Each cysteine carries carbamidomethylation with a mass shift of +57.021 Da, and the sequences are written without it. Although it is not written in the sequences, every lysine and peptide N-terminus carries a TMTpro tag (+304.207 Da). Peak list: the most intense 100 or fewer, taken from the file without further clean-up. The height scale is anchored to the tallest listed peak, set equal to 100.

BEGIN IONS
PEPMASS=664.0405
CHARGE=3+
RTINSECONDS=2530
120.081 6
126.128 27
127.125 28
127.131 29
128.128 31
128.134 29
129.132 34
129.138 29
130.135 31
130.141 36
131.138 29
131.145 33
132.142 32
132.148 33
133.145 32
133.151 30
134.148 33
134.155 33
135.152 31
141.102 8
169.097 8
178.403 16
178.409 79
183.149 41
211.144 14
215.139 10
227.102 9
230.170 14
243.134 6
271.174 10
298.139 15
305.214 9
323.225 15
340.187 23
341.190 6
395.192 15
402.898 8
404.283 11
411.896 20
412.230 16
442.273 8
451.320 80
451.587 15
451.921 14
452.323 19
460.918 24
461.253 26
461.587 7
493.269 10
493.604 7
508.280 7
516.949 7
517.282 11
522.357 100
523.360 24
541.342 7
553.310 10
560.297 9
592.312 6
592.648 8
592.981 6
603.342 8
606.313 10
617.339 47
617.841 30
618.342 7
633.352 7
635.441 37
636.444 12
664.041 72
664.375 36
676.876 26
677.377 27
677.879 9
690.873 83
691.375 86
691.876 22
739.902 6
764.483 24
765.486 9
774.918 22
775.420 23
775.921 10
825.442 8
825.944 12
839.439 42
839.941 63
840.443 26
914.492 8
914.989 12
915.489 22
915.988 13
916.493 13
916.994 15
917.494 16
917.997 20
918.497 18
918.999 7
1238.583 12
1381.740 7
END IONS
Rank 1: no reliable match

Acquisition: Species: Homo sapiens. Enzyme: trypsin. Spectra from Orbitrap Fusion Lumos, fragmentation method HCD.